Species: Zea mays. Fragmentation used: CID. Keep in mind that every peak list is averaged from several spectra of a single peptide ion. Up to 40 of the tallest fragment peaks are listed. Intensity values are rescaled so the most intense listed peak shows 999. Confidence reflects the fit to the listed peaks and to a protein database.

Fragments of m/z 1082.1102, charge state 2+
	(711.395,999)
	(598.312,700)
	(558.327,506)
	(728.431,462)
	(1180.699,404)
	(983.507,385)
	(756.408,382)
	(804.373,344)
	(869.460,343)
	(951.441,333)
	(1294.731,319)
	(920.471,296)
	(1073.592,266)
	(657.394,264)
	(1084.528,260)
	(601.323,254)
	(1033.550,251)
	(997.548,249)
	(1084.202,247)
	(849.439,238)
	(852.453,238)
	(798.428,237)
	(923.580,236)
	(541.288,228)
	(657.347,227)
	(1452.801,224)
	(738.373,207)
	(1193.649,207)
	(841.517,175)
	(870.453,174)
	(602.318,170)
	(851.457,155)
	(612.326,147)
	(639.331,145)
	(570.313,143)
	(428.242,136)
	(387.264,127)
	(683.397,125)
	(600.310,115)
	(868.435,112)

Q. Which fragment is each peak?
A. 387.26 = y3, 558.33 = y5, 570.31 = a6, 598.31 = b6, 657.39 = y6, 683.40 = y13²⁺, 711.40 = b7, 728.43 = y7, 798.43 = b8, 841.52 = y8, 851.46 = b9-H2O, 852.45 = b9-NH3, 869.46 = b9, 870.45 = b9 M+1, 983.51 = b10, 1073.59 = precursor-NH3²⁺, 1180.70 = y11, 1193.65 = b12, 1294.73 = y12, 1452.80 = y14

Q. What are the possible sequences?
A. {"AVGEQLISANPIELAVGNIVR": 0.99}